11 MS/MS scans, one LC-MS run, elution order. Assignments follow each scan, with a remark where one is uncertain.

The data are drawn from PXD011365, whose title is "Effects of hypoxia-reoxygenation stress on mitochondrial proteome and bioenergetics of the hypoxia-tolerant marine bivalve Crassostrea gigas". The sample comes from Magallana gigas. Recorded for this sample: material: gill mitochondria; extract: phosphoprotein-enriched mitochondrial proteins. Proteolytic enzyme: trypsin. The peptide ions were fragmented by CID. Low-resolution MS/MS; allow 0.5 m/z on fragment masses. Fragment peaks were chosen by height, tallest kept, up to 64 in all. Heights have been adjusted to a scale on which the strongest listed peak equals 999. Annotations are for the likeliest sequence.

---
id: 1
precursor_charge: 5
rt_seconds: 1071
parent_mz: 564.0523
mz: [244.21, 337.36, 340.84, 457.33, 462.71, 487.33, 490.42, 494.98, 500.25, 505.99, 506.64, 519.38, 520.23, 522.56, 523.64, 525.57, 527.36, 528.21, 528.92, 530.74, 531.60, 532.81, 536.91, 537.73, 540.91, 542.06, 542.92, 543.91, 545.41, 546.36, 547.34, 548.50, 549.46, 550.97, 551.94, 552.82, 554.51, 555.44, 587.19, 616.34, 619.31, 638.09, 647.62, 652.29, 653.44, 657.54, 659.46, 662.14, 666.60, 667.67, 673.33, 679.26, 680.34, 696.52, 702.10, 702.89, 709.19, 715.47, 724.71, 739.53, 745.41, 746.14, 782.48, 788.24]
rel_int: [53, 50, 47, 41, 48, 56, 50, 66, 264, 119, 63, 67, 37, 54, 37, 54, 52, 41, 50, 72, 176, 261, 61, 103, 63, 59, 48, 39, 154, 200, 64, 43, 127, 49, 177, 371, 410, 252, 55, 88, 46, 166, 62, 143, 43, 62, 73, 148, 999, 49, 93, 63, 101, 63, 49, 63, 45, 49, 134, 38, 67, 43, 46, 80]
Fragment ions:
  487.33 y4
  545.41 y10^2
  554.51 y15^3
  616.34 y5
  673.33 y6
Peptide: GPGGGE(me)QEEDGEKKEEGEGTEGEDKPK [0.15] / GPGGGEQE(me)EDGEKKEEGEGTEGEDKPK [0.15] / GPGGGEQEED(me)GEKKEEGEGTEGEDKPK [0.10] / GPGGGEQEEDGE(me)KKEEGEGTEGEDKPK [0.10]
Observed mass: 2815.225 Da

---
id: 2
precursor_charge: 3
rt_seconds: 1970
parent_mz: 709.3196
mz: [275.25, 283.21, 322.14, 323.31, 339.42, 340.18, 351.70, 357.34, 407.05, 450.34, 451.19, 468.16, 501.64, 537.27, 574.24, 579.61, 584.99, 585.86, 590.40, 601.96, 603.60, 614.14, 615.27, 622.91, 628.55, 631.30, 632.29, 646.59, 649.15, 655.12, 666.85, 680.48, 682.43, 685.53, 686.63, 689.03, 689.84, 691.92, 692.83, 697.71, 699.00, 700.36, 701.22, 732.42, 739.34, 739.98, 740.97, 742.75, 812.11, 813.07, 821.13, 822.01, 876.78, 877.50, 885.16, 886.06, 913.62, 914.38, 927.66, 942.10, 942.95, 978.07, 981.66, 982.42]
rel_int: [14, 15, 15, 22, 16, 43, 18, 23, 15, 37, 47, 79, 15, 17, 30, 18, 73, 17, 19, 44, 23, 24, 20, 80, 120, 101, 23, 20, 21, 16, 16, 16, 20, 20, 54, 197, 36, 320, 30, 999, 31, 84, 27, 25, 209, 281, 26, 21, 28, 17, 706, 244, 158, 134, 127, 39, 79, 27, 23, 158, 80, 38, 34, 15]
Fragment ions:
  340.18 b4-H2O
  468.16 b5-H2O
  574.24 y5
  601.96 y12^2
  628.55 y18^3
  631.30 b6-H2O
  689.03 y13^2
  739.34 y14^2
  821.13 y15^2
  885.16 y16^2
  942.10 y18^2
Peptide: ENGGQYTC(pam)EAATQGAPSDKK [0.70]
Observed mass: 2124.937 Da

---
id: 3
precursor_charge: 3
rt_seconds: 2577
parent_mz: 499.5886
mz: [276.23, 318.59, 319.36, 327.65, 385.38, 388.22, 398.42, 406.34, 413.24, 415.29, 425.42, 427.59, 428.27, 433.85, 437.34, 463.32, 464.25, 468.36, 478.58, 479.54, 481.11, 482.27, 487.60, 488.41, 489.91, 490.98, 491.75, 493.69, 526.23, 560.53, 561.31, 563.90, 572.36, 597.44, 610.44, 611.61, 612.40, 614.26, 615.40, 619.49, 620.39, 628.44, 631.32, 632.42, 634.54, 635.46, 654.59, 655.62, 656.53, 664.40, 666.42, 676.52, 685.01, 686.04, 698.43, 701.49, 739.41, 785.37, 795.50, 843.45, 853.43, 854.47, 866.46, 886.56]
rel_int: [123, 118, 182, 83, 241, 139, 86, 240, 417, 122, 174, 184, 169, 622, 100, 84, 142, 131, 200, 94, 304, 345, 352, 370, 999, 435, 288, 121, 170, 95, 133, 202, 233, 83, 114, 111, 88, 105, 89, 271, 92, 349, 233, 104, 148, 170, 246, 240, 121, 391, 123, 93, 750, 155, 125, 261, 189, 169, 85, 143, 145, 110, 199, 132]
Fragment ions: -
Peptide: no reliable match
Observed mass: 1495.744 Da

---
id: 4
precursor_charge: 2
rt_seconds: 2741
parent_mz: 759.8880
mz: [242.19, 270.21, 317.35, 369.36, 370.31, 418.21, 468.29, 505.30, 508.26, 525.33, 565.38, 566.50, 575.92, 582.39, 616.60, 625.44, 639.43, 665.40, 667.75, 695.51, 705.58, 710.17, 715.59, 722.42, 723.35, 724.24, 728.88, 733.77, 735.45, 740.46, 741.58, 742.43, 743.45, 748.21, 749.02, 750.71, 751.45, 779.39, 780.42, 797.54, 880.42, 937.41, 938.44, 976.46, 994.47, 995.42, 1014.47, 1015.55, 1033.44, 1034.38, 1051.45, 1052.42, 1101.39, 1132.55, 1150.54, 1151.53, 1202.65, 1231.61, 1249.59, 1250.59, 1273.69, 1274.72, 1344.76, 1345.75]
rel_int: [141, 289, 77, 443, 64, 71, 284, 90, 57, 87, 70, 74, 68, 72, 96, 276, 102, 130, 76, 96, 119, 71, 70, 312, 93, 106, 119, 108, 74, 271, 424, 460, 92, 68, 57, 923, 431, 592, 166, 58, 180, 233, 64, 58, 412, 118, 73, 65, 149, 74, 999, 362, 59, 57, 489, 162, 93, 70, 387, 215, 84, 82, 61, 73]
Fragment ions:
  242.19 a2
  270.21 b2
  317.35 y3
  369.36 b3
  370.31 b3 iso1
  418.21 y4
  468.29 b4
  505.30 y5
  525.33 b5
  565.38 b6-NH3
  575.92 y13^2
  582.39 b6
  625.44 y14^2
  639.43 b7
  665.40 y6
  722.42 y7
  723.35 y7 iso1
  740.46 b8
  750.71 precursor-H2O^2
  779.39 y8
  780.42 y8 iso1
  797.54 b9
  880.42 y9
  937.41 y10
  938.44 y10 iso1
  976.46 y11-H2O
  994.47 y11
  995.42 y11 iso1
  1014.47 b11
  1033.44 y12-H2O
  1051.45 y12
  1052.42 y12 iso1
  1132.55 y13-H2O
  1150.54 y13
  1151.53 y13 iso1
  1202.65 b13
  1231.61 y14-H2O
  1249.59 y14
  1250.59 y14 iso1
  1273.69 b14
  1274.72 b14 iso1
  1344.76 b15
Peptide: (cam)-LVVVGGGTGGC(cam)STAAR [0.70]
Observed mass: 1517.761 Da

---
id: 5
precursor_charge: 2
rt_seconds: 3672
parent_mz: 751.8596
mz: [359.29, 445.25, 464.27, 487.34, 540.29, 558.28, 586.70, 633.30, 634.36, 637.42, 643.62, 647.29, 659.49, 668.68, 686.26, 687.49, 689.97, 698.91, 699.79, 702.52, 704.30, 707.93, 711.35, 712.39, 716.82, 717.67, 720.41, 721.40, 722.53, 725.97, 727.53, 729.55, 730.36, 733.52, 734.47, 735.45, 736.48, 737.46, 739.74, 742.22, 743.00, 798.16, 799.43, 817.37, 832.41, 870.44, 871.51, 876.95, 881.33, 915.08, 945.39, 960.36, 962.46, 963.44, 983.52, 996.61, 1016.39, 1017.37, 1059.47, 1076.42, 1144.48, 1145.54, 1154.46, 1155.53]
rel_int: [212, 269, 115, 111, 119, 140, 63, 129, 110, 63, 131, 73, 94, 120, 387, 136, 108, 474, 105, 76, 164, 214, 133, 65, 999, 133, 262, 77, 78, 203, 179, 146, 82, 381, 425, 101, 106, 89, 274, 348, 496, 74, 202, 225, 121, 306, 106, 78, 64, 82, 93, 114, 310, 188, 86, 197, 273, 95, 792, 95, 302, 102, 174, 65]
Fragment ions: -
Peptide: not identified
Observed mass: 1501.705 Da

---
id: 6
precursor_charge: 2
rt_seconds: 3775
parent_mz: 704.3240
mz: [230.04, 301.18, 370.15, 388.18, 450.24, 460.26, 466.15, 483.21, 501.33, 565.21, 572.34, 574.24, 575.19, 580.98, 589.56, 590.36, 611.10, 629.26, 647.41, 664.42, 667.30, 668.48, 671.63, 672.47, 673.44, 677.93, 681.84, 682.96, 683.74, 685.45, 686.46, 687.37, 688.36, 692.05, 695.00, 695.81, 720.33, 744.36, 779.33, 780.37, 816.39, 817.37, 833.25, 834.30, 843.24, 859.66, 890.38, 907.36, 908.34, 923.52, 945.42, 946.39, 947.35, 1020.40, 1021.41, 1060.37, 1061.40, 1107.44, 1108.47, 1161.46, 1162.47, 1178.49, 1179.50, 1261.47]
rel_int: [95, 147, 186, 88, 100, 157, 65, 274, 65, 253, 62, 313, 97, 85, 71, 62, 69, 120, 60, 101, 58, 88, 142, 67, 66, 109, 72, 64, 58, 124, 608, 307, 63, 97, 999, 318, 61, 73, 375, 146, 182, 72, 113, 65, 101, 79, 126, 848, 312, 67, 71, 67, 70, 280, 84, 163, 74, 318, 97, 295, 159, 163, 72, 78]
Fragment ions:
  230.04 b2
  301.18 b3
  370.15 b4-H2O
  388.18 b4
  450.24 y4
  483.21 b5-H2O
  565.21 y5
  580.98 y11-H2O^2
  611.10 b6-H2O
  629.26 b6
  664.42 y6
  695.00 precursor-H2O^2
  744.36 b7
  779.33 y7
  780.37 y7 iso1
  843.24 b8
  890.38 y8-NH3
  907.36 y8
  908.34 y8 iso1
  1020.40 y9
  1021.41 y9 iso1
  1107.44 y10
  1108.47 y10 iso1
  1161.46 y11-NH3
  1162.47 y11-NH3 iso1
  1178.49 y11
  1179.50 y11 iso1
  1261.47 b12
Peptide: (cam)-GDASIQDVDTAMK [0.70]
Observed mass: 1406.633 Da

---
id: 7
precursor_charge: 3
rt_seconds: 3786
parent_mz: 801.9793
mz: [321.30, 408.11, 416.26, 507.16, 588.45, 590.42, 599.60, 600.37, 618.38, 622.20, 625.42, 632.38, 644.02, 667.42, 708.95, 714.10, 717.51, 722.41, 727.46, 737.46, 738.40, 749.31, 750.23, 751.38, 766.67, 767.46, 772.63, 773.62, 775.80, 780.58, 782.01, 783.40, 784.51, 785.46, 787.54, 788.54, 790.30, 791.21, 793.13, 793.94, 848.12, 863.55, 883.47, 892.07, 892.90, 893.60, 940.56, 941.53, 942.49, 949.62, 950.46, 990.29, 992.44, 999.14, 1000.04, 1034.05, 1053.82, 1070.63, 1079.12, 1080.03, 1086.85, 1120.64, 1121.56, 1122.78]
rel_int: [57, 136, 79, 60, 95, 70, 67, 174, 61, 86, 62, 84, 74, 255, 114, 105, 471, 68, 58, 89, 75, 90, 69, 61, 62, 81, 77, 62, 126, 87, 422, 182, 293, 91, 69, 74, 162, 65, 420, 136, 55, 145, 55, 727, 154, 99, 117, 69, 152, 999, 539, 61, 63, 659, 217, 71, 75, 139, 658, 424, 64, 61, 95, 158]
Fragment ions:
  408.11 b3
  507.16 b4
  622.20 b5
  717.51 y12^2
  782.01 y13^2
  863.55 y14^2
  892.07 y15^2
  940.56 y16-H2O^2
  949.62 y16^2
  999.14 y17^2
  1079.12 y18^2
  1122.78 y19^2
Peptide: C(cam)SC(cam)VDGYEGSLC(cam)QHSVD(me)EC(cam)K [0.40] / C(cam)SC(cam)VDGYEGSLC(cam)QHSVDE(me)C(cam)K [0.35]
Observed mass: 2402.916 Da

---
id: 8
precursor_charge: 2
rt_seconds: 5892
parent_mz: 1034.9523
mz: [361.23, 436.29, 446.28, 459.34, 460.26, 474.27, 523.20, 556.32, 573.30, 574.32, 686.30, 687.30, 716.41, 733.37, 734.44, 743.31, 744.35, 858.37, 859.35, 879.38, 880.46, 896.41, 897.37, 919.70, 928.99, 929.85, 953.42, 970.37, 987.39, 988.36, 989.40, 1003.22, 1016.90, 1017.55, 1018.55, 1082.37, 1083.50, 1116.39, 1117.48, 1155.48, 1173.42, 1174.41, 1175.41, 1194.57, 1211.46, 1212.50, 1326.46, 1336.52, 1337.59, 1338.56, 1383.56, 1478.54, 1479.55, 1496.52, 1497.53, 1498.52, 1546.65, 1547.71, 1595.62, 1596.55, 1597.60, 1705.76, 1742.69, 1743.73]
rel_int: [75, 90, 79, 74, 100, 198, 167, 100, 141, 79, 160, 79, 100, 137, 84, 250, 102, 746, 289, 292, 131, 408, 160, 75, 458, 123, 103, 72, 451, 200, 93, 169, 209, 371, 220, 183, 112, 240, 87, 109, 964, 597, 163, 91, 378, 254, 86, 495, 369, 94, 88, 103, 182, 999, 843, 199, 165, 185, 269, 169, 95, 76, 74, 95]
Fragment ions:
  436.29 y4
  446.28 a4
  474.27 b4
  523.20 y5
  556.32 b5-NH3
  573.30 b5
  686.30 y6
  687.30 y6 iso1
  716.41 b6-NH3
  733.37 b6
  734.44 b6 iso1
  743.31 y7
  744.35 y7 iso1
  858.37 y8
  859.35 y8 iso1
  879.38 b7-NH3
  880.46 b7-NH3 iso1
  896.41 b7
  897.37 b7 iso1
  919.70 y16-H2O^2
  928.99 y16^2
  953.42 b8
  970.37 y9-NH3
  987.39 y9
  988.36 y9 iso1
  1082.37 b9
  1083.50 b9 iso1
  1116.39 y10
  1117.48 y10 iso1
  1155.48 y11-H2O
  1173.42 y11
  1174.41 y11 iso1
  1194.57 b10-NH3
  1211.46 b10
  1212.50 b10 iso1
  1326.46 b11
  1336.52 y12
  1337.59 y12 iso1
  1383.56 b12
  1478.54 y13-H2O
  1479.55 y13-NH3
  1496.52 y13
  1497.53 y13 iso1
  1546.65 b13
  1547.71 b13 iso1
  1595.62 y14
  1596.55 y14 iso1
  1742.69 y15
  1743.73 y15 iso1
Peptide: VINFVC(cam)YGEEN(deam)GYSAM(ox)AK [0.98]
Precursor error: -0.8 ppm
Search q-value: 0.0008
Observed mass: 2067.890 Da

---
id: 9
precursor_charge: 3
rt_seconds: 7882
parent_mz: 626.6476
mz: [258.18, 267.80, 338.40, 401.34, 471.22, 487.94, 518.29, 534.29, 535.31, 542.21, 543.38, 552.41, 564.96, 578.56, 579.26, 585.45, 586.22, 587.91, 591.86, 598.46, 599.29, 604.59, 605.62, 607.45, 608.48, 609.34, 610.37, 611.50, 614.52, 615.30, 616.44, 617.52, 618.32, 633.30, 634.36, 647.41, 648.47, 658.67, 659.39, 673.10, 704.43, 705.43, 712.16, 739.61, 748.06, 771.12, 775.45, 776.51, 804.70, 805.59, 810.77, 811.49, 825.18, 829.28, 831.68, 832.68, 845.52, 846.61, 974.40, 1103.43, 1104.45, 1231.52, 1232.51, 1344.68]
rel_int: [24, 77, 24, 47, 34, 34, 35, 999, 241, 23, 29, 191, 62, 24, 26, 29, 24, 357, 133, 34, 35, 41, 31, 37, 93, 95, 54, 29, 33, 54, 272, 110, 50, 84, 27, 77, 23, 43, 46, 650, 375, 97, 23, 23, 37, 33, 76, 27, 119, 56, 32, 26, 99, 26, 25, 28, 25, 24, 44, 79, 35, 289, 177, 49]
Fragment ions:
  258.18 b2
  518.29 b4
  534.29 y4
  535.31 y4 iso1
  552.41 b9^2
  587.91 b10^2
  615.30 b5-H2O
  616.44 b11^2
  633.30 b5
  634.36 b5 iso1
  647.41 y5
  648.47 y5 iso1
  673.10 b12^2
  704.43 y6
  705.43 y6 iso1
  775.45 y7
  776.51 y7 iso1
  974.40 b8
  1103.43 b9
  1104.45 b9 iso1
  1231.52 b11
  1232.51 b11 iso1
  1344.68 b12
Peptide: (cam)-LSFLDPDEEAGIPVYR [0.70]
Observed mass: 1876.921 Da

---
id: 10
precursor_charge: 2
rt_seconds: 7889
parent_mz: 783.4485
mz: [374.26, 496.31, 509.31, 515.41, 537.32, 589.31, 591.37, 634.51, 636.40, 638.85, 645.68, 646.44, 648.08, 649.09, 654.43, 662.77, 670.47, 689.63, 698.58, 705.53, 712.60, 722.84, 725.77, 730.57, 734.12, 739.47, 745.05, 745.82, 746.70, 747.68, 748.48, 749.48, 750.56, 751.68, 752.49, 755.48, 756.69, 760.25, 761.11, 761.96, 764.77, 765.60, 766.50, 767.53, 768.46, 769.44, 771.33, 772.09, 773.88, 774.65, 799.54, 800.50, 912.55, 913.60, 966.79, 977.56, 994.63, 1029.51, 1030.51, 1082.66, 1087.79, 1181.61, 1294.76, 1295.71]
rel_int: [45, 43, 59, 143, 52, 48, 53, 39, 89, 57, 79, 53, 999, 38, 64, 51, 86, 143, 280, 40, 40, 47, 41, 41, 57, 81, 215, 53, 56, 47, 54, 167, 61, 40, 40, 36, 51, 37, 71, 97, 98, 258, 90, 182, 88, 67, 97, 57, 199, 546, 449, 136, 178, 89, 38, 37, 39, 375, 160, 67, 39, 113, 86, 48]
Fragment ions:
  515.41 y6-NH3
  589.31 y7
  636.40 b7-H2O
  648.08 y14^2
  654.43 b7
  689.63 y15-H2O^2
  698.58 y15^2
  739.47 a8
  749.48 b8-H2O
  767.53 b8
  768.46 b8 iso1
  774.65 precursor-H2O^2
  799.54 y9
  800.50 y9 iso1
  912.55 y10
  913.60 y10 iso1
  977.56 b10
  1082.66 y12
  1087.79 b12-H2O
  1294.76 y14
  1295.71 y14 iso1
Peptide: GLTPN(deam)GLLPLGALSGGK [0.85]
Precursor error: -0.0 ppm
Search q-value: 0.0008
Observed mass: 1564.882 Da

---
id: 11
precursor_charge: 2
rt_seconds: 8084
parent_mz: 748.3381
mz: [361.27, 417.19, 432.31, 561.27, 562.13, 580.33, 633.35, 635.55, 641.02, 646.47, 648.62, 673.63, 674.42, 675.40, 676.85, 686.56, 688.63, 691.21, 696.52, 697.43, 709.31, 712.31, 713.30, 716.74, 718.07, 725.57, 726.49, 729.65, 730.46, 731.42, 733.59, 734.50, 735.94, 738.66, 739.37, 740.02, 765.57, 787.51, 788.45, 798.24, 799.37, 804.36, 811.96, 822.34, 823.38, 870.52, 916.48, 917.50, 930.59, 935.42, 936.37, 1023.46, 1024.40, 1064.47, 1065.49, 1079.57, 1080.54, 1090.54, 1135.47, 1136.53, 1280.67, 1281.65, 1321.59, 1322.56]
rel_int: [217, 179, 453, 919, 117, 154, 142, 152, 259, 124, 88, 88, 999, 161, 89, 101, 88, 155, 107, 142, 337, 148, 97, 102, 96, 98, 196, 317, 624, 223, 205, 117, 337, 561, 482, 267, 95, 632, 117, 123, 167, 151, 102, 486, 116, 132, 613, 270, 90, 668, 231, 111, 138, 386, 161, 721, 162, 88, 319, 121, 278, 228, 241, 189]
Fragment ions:
  361.27 y2
  417.19 b4
  432.31 y3
  561.27 y4
  580.33 b5
  633.35 y10^2
  674.42 y5
  675.40 y5 iso1
  691.21 b6-H2O
  709.31 b6
  739.37 precursor-H2O^2
  787.51 y6
  788.45 y6 iso1
  804.36 b7-H2O
  822.34 b7
  823.38 b7 iso1
  916.48 y7
  917.50 y7 iso1
  935.42 b8
  936.37 b8 iso1
  1064.47 b9
  1065.49 b9 iso1
  1079.57 y8
  1080.54 y8 iso1
  1135.47 b10
  1136.53 b10 iso1
  1321.59 b11
  1322.56 b11 iso1
Peptide: DN(deam)GEYEIIEAWR [0.90]
Precursor error: -0.7 ppm
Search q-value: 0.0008
From protein: glutamate dehydrogenase [NAD(P)(+)] (CGI_10017227, K1QRQ2)
Observed mass: 1494.662 Da